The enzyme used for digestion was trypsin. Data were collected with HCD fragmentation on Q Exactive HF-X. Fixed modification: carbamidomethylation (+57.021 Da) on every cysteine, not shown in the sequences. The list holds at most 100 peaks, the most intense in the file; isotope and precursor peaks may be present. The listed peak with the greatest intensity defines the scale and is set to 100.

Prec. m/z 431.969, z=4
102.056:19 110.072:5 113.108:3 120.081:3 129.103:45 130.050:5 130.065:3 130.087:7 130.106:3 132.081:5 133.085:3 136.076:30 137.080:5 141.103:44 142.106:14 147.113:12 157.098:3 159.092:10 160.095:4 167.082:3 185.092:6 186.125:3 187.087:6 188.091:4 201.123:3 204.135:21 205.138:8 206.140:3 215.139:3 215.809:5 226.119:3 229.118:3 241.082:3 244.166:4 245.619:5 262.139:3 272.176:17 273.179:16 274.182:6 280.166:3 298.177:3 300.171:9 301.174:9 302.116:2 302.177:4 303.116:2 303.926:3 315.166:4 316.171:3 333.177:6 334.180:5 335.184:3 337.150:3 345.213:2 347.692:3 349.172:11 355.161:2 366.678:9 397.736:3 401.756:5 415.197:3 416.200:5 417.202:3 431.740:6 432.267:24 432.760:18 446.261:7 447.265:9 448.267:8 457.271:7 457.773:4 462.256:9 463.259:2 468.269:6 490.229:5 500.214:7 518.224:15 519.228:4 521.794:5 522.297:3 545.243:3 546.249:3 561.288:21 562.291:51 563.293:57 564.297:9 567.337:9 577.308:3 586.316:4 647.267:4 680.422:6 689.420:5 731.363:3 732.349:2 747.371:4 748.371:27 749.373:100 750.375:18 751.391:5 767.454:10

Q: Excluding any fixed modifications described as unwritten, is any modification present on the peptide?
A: No modifications to list.

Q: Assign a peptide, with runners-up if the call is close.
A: EDKYEEEIKVLSDK
Confidence: 99%
Alternative assignments: none

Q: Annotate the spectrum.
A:
102.056 → a1
129.103 → y1-H2O
130.087 → y1-NH3
136.076 → Imm-Y
137.080 → Imm-Y isotope
147.113 → y1
187.087 → b3^2+
262.139 → y2
345.213 → y6^2+
349.172 → y3
355.161 → b3-H2O
401.756 → y7^2+
457.271 → y8-H2O^2+
457.773 → y8-H2O^2+ isotope
462.256 → y4
463.259 → y4 isotope
518.224 → b4-H2O
519.228 → b4-H2O isotope
521.794 → y9-H2O^2+
522.297 → y9-H2O^2+ isotope
586.316 → y10-H2O^2+
647.267 → b5-H2O
689.420 → y6

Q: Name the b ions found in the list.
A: b3.

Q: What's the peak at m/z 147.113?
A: The identity of the m/z 147.113 peak is y1: the last residue (K), charge 1+.

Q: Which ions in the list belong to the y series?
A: y1, y2, y3, y4, y6 and y7.

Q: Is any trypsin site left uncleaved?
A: 2 skipped, after K3 and K9.